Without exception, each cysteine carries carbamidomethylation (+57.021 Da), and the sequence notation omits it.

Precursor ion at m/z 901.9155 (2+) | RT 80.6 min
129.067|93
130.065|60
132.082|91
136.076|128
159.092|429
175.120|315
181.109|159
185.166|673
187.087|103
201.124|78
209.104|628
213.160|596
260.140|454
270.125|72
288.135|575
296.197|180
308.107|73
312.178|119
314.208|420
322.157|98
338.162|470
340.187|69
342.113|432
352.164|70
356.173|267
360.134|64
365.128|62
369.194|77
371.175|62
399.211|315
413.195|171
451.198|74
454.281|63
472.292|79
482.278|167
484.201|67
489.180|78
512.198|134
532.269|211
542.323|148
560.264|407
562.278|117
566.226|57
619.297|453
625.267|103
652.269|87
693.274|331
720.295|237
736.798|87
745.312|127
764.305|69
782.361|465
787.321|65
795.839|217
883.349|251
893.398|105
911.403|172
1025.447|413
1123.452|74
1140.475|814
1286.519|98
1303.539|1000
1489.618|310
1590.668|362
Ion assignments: 175.120: y1 +R, 312.178: y2 +H, 399.211: y3 +S, 562.278: y4 +Y, 619.297: y5 +G, 782.361: y6 +Y, 911.403: y7 +E, 1025.447: y8 +N, 1140.475: y9 +D, 1303.539: y10 +Y, 652.269: y10++, 1489.618: y11 +W, 745.312: y11++, 1590.668: y12 +T, 795.839: y12++, 213.160: b2 +LV, 314.208: b3 +T, 1123.452: y9-NH3, 1286.519: y10-NH3, 736.798: y11-NH3++, 787.321: y12-NH3++, 296.197: b3-H2O, 482.278: b4-H2O, 185.166: a2, 893.398: precursor-NH3++, 201.124: internal-VT, 260.140: internal-TW-CO, 270.125: internal-TW-H2O, 288.135: internal-TW, 451.198: internal-TWY, 566.226: internal-TWYD, 136.076: immonium Y, 159.092: immonium W
ID: LVTWYDNEYGYSHR
Confidence in the match: 0.99
Mods: none
Calculated mass: 1801.8060 Da
Error: +5.8 ppm
Matched intensity: 65%
Backbone bonds with an ion: 12 of 13
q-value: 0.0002
Species: Nematostella vectensis
Precursor neutral mass: 1801.816 Da
Order taken from the database: L1-V2

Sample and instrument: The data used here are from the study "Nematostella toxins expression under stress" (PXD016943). Sample organism: Nematostella vectensis. Experimental condition: material: whole polyps (3 females pooled); strain: North Carolina population; treatment: control (20 °C, normal conditions). Proteins were cut into peptides with trypsin. Peptides were fragmented with HCD and the spectra were recorded on Q Exactive.